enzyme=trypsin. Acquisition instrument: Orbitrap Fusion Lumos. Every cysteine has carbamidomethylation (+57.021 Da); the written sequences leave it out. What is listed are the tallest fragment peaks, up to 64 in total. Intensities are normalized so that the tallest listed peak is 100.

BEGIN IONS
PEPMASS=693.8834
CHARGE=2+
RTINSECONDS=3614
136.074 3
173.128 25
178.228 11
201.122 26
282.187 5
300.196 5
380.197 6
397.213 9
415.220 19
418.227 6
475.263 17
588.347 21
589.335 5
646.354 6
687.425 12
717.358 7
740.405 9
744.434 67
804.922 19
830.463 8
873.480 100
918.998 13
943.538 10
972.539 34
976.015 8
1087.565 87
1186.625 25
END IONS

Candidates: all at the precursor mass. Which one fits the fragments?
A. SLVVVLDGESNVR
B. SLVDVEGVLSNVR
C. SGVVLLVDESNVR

B. Matched b and y ions: 5 for A, 11 for B and 1 for C.

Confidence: 0.99
Marked peaks: a2 = 173.128, b2 = 201.122, b3-H2O = 282.187, b3 = 300.196, b4-H2O = 397.213, b4 = 415.220, y4 = 475.263, y5 = 588.347, y6 = 687.425, y7 = 744.434, y8 = 873.480, y9 = 972.539, y10 = 1087.565, y11 = 1186.625